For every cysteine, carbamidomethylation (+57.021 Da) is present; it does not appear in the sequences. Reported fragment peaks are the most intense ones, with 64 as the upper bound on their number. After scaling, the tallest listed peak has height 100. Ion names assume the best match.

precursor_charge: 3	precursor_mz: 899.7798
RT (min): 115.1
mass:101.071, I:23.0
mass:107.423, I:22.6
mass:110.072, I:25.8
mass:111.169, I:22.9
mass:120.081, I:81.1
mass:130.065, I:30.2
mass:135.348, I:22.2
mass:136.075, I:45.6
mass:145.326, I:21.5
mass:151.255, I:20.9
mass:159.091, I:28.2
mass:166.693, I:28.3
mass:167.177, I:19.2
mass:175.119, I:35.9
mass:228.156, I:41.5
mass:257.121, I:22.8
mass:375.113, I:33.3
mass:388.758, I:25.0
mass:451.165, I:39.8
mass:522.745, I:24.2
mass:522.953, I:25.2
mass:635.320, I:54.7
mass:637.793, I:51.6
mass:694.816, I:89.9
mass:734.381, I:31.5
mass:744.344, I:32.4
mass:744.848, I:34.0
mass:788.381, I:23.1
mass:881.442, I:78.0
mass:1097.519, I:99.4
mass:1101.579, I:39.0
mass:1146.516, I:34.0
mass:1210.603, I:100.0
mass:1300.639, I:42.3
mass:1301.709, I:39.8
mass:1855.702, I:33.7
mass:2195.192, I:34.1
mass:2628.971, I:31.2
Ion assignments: {"175.119": "y1 +R", "635.320": "y5", "734.381": "y6 +V", "881.442": "y7 +F", "1097.519": "y9 +SE", "1210.603": "y10 +L", "375.113": "b4", "1146.516": "b10", "637.793": "b11 2+ +Q", "694.816": "b12 2+ +N", "744.344": "b13 2+ +V", "101.071": "immonium Q", "110.072": "immonium H", "120.081": "immonium F", "159.091": "immonium W", "744.848": "b13 2+ isotope"}
Proposed peptide: DSGDLVHHWVQNVLSEFVMSEIR (fairly confident)
PTMs: none | Elemental formula: C119H181N33O37S | Calculated monoisotopic mass: 2696.3017 Da | Backbone bonds with an ion: 10 of 22 | Protein: Zinc finger protein 618 (ZNF618, Q5T7W0) | Order taken from the database: D1-D4, L5-V10, S15-E16, M19-I22

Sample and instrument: The sample was sourced from Homo sapiens. Sample conditions: strain: VCaP; material: prostate cancer cell line. The digestion used trypsin. Data were collected with HCD fragmentation on Q Exactive Plus.